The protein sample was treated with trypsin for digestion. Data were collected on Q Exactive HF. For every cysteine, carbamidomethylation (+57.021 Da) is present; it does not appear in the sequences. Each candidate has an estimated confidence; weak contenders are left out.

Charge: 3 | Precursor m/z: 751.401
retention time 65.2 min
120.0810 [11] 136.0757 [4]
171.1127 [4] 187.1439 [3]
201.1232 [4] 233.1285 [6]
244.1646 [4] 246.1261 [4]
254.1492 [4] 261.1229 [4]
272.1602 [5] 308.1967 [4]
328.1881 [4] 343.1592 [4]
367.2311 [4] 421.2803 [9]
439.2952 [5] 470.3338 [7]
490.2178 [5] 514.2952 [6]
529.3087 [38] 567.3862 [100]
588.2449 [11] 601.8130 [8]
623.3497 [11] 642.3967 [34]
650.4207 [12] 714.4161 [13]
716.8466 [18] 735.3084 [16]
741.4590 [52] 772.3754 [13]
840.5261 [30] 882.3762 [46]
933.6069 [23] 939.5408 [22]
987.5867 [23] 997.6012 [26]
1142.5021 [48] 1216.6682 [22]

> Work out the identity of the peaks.
| m/z | ion |
|---|---|
| 187.1439 | y3(2+) +LLK |
| 470.3338 | y4 +P |
| 567.3862 | y5 +P |
| 714.4161 | y6 +M(ox) |
| 997.6012 | y9 +AIV |
| 588.2449 | b5 |
| 735.3084 | b6 +F |
| 882.3762 | b7 +F |
| 1142.5021 | b9 +PY |
| 650.4207 | y6-64 |
| 933.6069 | y9-64 |
| 246.1261 | a2 |
| 171.1127 | internal LG |
| 233.1285 | internal PY-28 |
| 261.1229 | internal PY |
| 308.1967 | internal PPL |
| 421.2803 | internal PPLL |
| 120.0810 | F immonium |
| 136.0757 | Y immonium |

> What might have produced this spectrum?
CLGQEFFPYLAIVM(ox)PPLLK
How sure: 0.99
Not ruled out: nothing close

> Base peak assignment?
At m/z 567.3862: y5, corresponding to the last 5 residues (PPLLK), charge 1+.